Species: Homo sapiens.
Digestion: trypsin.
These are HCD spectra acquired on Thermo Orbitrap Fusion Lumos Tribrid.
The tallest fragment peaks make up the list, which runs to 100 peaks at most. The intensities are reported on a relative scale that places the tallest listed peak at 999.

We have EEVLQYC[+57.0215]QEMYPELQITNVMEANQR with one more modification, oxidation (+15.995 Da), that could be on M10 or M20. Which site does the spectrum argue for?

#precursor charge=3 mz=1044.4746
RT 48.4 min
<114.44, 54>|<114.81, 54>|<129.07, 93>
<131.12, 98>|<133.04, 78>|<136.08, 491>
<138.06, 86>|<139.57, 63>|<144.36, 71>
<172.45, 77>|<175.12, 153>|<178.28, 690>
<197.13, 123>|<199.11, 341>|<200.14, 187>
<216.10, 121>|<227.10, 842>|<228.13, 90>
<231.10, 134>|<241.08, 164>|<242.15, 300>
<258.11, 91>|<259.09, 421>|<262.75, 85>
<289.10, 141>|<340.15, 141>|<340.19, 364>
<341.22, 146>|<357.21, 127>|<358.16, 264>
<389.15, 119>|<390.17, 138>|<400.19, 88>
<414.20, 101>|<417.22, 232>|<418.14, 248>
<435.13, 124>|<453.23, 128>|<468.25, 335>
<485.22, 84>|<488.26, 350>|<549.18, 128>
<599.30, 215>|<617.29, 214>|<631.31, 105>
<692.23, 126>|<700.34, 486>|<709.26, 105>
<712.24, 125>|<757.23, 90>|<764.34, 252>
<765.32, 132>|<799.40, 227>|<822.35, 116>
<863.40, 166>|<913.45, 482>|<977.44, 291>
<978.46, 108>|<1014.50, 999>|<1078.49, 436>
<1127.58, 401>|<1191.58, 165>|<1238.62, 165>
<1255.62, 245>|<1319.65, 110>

M20 fits y6 at 764.34, y8 at 977.44 and y9 at 1078.49; the alternative, M10, fails to. The modification is on M20: EEVLQYC[+57.0215]QEMYPELQITNVM[+15.9949]EANQR.

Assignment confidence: 99%
Fragment ions:
m/z 175.12: y1
m/z 417.22: y3
m/z 488.26: y4
m/z 617.29: y5
m/z 764.34: y6
m/z 863.40: y7
m/z 977.44: y8
m/z 1078.49: y9
m/z 1191.58: y10
m/z 1319.65: y11
m/z 259.09: b2
m/z 358.16: b3
m/z 599.30: b5
m/z 400.19: y3-NH3
m/z 700.34: y6-CH4SO
m/z 799.40: y7-CH4SO
m/z 913.45: y8-CH4SO
m/z 1014.50: y9-CH4SO
m/z 1127.58: y10-CH4SO
m/z 241.08: b2-H2O
m/z 340.15: b3-H2O
m/z 453.23: b4-H2O
m/z 231.10: a2
m/z 340.19: internal-PEL
m/z 341.22: internal-VLQ
m/z 389.15: internal-QEM
m/z 390.17: internal-YPE
m/z 418.14: internal-C[+57.0215]QE
m/z 468.25: internal-PELQ
m/z 549.18: internal-C[+57.0215]QEM
m/z 133.04: imm C(cam)
m/z 136.08: imm Y